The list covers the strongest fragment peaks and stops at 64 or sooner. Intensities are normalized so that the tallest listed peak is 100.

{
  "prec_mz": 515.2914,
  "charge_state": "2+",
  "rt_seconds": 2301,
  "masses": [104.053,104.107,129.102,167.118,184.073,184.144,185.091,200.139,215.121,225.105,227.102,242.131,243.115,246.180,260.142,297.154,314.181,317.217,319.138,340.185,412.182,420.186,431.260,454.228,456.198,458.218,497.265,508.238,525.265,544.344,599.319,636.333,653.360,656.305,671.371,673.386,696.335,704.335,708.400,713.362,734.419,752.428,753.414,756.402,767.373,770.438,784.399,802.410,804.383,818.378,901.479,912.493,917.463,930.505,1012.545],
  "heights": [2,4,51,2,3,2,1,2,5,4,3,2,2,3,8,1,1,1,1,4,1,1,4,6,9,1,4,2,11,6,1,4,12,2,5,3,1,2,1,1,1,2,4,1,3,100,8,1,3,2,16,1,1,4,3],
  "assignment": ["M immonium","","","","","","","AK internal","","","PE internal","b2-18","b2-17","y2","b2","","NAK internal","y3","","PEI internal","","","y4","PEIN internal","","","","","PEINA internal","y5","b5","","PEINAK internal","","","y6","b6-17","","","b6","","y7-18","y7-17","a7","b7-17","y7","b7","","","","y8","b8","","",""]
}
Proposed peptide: KMPEINAKV [99%]
PTMs: none
Molecular formula: C45H80N12O13S
Precursor mass error: -0.6 ppm
Share of listed intensity explained: 63%
Cleavages seen: 8 of 8
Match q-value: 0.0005
Protein: Homocysteine-responsive endoplasmic reticulum-resident ubiquitin-like domain member 1 protein (HERPUD1, Q15011)
Position in protein: 93-101
Neutral mass: 1028.568 Da

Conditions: The study looks for mycobacterial peptides presented by HLA molecules on THP-1 macrophages infected with BCG, to find new tuberculosis vaccine antigens. HLA class I (W6/32) peptides were eluted from infected cells under several conditions (live or heat-killed BCG, with or without IFN-gamma plus anti-IL10, harvested at 1 or 7 days). Each sample was split into two HPLC fraction pools. Conditions of this sample: organism: Homo sapiens infected with Mycobacterium bovis BCG; strain: THP-1; material: macrophage-like cells (PMA-differentiated); treatment: infection with BCG-GFP; extract: HLA class I-bound peptides (W6/32 immunoprecipitation); fraction: pooled odd HPLC fractions. A protease was not used on the sample before the peptides were measured. Acquisition instrument: Orbitrap Fusion Lumos.